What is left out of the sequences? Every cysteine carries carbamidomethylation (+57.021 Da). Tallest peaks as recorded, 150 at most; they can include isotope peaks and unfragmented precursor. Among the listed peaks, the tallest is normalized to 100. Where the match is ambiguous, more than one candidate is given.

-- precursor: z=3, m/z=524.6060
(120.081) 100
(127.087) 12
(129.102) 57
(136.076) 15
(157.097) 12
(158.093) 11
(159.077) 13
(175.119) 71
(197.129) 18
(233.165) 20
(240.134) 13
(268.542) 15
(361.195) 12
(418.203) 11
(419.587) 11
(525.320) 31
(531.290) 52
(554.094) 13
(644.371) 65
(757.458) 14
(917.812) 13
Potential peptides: {"ASQEADNVLILQDR": "probable, 90%"}
Mods: none; Chemical formula: C65H110N20O25; Calculated monoisotopic mass: 1570.7951 Da; Intensity explained: 41%; Backbone bonds with an ion: 6 of 13; Source protein: Twinkle mtDNA helicase (Twnk, A0ABK0LFN5); Protein positions: 580-593; Protein's organism: Rattus norvegicus; Order taken from the database: A1-S2, Q3-V8, Q12-D13
Interpreted peaks: 158.09 -> y1-17, 159.08 -> b2, 175.12 -> y1, 418.20 -> y3, 531.29 -> y4, 644.37 -> y5, 757.46 -> y6

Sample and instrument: Biological source: Rattus norvegicus. Recorded for this sample: material: primary embryonic neurons; time: 7 days in vitro; treatment: TRBP antibody immunoprecipitation. Proteolytic enzyme: trypsin. Measured on Q Exactive Plus.